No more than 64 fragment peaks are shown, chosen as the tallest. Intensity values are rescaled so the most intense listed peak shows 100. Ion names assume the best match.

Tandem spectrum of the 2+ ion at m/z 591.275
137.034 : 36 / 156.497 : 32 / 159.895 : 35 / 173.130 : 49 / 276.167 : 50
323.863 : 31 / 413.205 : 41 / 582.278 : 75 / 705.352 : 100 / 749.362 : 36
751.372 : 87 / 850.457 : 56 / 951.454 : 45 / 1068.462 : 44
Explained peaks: [(276.17, "y2"), (705.35, "y6"), (1068.46, "y9"), (413.21, "b4-64"), (173.13, "a2"), (582.28, "parent-18^2+")]
Match: LSEM(ox)INSDTR
Probability correct: 90%
Formula: C46H80N14O20S
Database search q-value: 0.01
Measured neutral mass: 1180.535 Da
Order not shown by the fragments: S2-M4, I5-D8, T9-R10

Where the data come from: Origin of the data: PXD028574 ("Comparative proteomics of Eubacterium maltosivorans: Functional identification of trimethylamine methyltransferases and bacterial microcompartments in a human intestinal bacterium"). Sampled organism(s): Eubacterium maltosivorans. Sample conditions: material: cells; medium: basal medium with 2.5 g/L peptone and 2.5 g/L yeast extract; treatment: betaine; dose: 20 mM; time: late exponential phase. The protein sample was treated with trypsin for digestion. The peptide ions were fragmented by HCD; the mass spectrometer was Orbitrap Exploris 480.